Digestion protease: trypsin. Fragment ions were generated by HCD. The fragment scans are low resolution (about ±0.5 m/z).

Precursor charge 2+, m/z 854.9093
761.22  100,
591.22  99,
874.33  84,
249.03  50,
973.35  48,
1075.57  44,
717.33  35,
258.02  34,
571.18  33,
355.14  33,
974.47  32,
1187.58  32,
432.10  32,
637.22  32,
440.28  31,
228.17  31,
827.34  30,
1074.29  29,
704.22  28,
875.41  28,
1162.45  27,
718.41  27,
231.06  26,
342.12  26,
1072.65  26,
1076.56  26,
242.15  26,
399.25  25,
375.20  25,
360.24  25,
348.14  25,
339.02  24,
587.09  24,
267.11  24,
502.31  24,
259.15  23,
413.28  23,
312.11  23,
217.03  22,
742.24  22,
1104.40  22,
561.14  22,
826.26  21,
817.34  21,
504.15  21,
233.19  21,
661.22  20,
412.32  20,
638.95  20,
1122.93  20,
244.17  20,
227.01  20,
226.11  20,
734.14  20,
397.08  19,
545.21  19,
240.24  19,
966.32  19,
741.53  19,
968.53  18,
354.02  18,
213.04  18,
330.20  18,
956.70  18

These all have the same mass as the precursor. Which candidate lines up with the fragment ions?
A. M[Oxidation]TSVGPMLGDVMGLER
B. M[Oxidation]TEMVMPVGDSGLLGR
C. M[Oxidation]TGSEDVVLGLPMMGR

M[Oxidation]TGSEDVVLGLPMMGR, choice C.

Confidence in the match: 0.99
Marked peaks:
- y7, 761.22
- y5, 591.22
- y8, 874.33
- b2, 249.03
- y9, 973.35
- y9 13C, 974.47
- y11, 1187.58
- b6, 637.22
- y6, 704.22
- y8 13C, 875.41
- b2-H2O, 231.06
- y10, 1072.65
- b4-H2O, 375.20
- b8-H2O, 817.34
- b5-H2O, 504.15